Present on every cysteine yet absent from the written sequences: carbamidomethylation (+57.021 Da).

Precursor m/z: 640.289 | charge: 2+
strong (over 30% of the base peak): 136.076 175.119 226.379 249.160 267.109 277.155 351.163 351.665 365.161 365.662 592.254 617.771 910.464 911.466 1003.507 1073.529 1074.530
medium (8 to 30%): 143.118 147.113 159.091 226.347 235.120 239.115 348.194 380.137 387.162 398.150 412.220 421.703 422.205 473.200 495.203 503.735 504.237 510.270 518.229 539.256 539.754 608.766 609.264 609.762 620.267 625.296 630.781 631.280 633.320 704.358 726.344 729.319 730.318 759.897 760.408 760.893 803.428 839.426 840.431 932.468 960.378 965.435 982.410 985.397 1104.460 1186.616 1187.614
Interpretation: no reliable match

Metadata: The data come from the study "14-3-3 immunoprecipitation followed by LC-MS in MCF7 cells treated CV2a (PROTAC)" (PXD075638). The sample under study is from Homo sapiens. Sample details: strain: MCF7; material: cells; extract: pan-14-3-3 immunoprecipitation. Digestion was done with trypsin. Instrument: Orbitrap Exploris 480; fragmentation: HCD.